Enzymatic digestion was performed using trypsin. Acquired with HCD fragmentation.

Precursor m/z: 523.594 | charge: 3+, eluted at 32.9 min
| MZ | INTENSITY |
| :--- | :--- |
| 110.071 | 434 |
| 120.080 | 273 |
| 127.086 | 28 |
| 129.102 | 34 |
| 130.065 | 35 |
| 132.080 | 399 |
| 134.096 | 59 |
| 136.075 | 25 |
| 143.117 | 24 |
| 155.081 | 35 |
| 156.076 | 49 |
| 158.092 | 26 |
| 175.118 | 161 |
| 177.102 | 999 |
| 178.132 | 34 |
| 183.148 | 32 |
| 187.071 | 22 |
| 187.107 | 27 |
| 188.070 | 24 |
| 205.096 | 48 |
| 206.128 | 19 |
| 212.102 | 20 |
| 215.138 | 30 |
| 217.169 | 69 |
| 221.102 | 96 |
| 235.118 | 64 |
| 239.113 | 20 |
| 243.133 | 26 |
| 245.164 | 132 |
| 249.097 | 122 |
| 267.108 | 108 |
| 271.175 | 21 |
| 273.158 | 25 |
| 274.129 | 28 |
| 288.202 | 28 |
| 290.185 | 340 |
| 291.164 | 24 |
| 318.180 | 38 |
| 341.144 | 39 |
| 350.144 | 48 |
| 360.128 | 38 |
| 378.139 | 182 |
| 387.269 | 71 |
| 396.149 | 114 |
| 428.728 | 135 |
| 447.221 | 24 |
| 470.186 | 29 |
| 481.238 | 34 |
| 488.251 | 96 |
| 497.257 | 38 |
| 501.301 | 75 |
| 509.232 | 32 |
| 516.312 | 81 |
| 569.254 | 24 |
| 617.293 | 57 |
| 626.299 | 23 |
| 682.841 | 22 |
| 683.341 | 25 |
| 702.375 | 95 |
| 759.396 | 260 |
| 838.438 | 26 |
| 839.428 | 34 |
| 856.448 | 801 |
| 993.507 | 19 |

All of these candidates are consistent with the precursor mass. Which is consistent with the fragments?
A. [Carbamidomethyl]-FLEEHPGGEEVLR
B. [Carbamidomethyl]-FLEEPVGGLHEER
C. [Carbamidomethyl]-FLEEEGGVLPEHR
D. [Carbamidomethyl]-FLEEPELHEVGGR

Answer: A
Counting the matched b and y ions gives 15 for A, 9 for B, 8 for C and 8 for D.

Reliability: 90%
Peak identities: immonium H = 110.071, immonium F = 120.080, int. PG-28 = 127.086, int. PG = 155.081, y(1)-17 = 158.092, y(1) = 175.118, a(1) = 177.102, int. GE = 187.071, b(1) = 205.096, int. PGG = 212.102, int. LE-28 = 215.138, int. HP = 235.118, int. EH-28 = 239.113, int. LE = 243.133, int. EH-18 = 249.097, int. EH = 267.108, y(2)-17 = 271.175, y(2) = 288.202, a(2) = 290.185, b(2) = 318.180, int. PGGE = 341.144, int. EEH-18 = 378.139, y(3) = 387.269, int. EEH = 396.149, y(8)^2 = 428.728, b(3) = 447.221, int. PGGEE = 470.186, y(9)-18^2 = 488.251, y(9)^2 = 497.257, int. LEEH = 509.232, y(4) = 516.312, int. PGGEEV = 569.254, y(11)-18^2 = 617.293, y(11)^2 = 626.299, y(12)^2 = 682.841, y(12)^2 13C = 683.341, y(6) = 702.375, y(7) = 759.396, y(8)-18 = 838.438, y(8)-17 = 839.428, y(8) = 856.448, y(9) = 993.507